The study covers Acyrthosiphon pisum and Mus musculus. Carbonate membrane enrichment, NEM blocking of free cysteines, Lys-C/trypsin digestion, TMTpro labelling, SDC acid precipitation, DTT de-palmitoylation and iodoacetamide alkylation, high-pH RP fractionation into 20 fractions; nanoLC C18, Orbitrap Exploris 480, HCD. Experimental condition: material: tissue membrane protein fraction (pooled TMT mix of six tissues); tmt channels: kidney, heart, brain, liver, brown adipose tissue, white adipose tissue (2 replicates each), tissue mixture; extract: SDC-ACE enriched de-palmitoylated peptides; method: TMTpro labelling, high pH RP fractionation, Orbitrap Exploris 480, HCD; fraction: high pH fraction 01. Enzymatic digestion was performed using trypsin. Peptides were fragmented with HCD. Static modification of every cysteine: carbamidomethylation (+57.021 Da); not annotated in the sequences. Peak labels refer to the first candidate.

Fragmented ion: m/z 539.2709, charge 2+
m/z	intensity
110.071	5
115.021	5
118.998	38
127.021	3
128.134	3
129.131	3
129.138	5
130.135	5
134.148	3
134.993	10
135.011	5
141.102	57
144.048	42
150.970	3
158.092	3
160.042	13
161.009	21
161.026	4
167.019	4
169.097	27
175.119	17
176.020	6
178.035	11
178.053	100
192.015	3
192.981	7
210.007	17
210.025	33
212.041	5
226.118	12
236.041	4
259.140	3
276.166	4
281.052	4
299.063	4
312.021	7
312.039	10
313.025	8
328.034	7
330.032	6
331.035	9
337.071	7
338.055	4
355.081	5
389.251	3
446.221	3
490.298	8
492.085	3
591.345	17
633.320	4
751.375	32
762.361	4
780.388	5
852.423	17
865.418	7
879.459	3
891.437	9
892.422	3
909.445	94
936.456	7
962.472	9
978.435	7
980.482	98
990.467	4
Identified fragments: y1 (175.119), y2 (276.166), y3 (389.251), y4 (490.298), y5 (591.345), y6 (751.375), y7 (852.423), y8 (909.445), y9 (980.482), b2 (169.097), b3 (226.118), y1-NH3 (158.092), y2-NH3 (259.140), y8-H2O (891.437), y8-NH3 (892.422), y8-H2O^2+ (446.221), y9-H2O (962.472), a2 (141.102)
Proposed sequence: PAGTCTTLTR
Match confidence: very strong
Mods: only the fixed ones | Formula: C43H76N14O16S | Theoretical neutral mass: 1076.5284 Da | Precursor mass error: -1.1 ppm | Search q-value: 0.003 | Source protein: Sarcosine dehydrogenase, mitochondrial (Sardh, Q99LB7) | Location: 214-223 | Termini: one end was not made by the enzyme